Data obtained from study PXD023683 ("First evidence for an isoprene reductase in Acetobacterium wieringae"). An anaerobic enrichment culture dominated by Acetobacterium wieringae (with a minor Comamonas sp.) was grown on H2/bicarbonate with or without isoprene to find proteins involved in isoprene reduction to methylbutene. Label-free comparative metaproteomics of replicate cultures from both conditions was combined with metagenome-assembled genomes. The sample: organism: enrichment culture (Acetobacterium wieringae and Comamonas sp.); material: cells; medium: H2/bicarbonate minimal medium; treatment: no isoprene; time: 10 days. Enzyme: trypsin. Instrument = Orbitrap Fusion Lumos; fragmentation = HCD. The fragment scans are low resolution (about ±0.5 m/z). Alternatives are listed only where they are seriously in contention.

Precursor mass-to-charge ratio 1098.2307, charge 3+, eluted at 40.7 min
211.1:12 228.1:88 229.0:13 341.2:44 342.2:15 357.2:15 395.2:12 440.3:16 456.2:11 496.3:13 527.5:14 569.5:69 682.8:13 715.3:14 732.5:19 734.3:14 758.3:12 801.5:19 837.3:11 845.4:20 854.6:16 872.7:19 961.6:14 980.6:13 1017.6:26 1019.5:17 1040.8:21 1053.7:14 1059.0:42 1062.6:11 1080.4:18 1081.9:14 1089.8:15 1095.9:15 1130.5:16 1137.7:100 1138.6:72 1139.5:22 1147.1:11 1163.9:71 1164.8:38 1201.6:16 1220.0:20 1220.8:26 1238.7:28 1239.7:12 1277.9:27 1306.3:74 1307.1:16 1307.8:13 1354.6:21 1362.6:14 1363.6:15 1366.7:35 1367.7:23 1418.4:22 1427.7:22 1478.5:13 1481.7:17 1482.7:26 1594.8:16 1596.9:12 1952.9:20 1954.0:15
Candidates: {"LNIVEIGDLPLYNEDIDGATPPAAYSTFRK": "high"}
Chemical formula: C149H230N36O48
Calculated mass: 3291.6663 Da
Precursor error: +1.2 ppm
Intensity explained: 57%
Bond coverage: 16 of 29
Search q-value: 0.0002
Assignments: 228.1 -> b2, 341.2 -> b3, 440.3 -> b4, 569.5 -> b5 or y10^2, 801.5 -> y6, 854.6 -> b8, 872.7 -> y7, 1040.8 -> y9, 1137.7 -> y10, 1138.6 -> y10 iso1, 1163.9 -> y21^2, 1220.0 -> y22^2, 1238.7 -> y11, 1239.7 -> y11 iso1, 1277.9 -> y23^2, 1306.3 -> y24^2, 1362.6 -> y25^2 or b26-H2O^2, 1366.7 -> y13, 1367.7 -> y13 iso1, 1418.4 -> y26-H2O^2, 1427.7 -> y26^2, 1481.7 -> y14, 1594.8 -> y15, 1952.9 -> y18, 1954.0 -> y18 iso1